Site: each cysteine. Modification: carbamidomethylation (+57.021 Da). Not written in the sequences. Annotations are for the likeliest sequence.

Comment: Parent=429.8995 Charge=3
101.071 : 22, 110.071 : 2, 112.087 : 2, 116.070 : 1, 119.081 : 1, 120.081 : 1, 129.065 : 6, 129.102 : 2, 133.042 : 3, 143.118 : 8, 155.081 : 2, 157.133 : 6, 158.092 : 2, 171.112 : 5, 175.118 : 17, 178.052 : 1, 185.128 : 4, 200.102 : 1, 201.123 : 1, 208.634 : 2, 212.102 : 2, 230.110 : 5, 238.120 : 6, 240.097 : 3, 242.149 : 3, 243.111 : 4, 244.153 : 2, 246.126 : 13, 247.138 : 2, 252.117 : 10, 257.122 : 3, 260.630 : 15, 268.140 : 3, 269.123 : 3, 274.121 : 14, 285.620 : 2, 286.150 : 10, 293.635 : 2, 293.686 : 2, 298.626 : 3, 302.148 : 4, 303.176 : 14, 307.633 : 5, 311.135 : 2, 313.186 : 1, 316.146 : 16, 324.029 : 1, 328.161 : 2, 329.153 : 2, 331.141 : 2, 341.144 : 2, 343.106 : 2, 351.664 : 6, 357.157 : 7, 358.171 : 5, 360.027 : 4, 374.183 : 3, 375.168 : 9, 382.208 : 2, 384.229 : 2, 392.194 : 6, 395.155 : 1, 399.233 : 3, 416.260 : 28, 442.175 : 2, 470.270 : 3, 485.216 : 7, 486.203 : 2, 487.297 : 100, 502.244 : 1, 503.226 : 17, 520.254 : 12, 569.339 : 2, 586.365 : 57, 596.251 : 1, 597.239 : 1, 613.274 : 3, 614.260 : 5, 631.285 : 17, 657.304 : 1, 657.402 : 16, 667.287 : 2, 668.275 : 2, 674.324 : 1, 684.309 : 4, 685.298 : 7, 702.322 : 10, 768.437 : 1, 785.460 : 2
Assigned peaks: 101.071 immonium Q | 112.087 immonium R-NH3 | 133.042 a1 | 143.118 internal-AV-CO | 157.133 internal-AL-CO | 158.092 y1-NH3 | 171.112 internal-AV | 175.118 y1 | 185.128 internal-AL | 200.102 internal-QA | 208.634 y3^2 | 242.149 internal-LQ | 244.153 y4^2 | 246.126 a2 | 257.122 internal-QQ | 274.121 b2 | 286.150 y2-NH3 | 293.686 y5^2 | 303.176 y2 | 313.186 internal-ALQ | 328.161 internal-QQA | 357.157 b3-H2O | 358.171 internal-TQQ | 375.168 b3 | 399.233 y3-NH3 | 416.260 y3 | 470.270 y4-NH3 | 485.216 b4-H2O | 486.203 b4-NH3 | 487.297 y4 | 503.226 b4 | 569.339 y5-NH3 | 586.365 y5 | 613.274 b5-H2O | 614.260 b5-NH3 | 631.285 b5 | 657.402 y6 | 674.324 a6 | 684.309 b6-H2O | 685.298 b6-NH3 | 702.322 b6 | 768.437 y7-NH3 | 785.460 y7
Sequence: CLTQQAVALQR
Chance of being right: 99%
Modified residues: only the fixed ones | Molecular formula: C53H94N18O17S | Monoisotopic mass: 1286.6765 Da | Observed mass: 1286.677 Da

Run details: The study covers Homo sapiens and Mus musculus. The enzyme used for digestion was trypsin. The spectra were recorded on Q Exactive.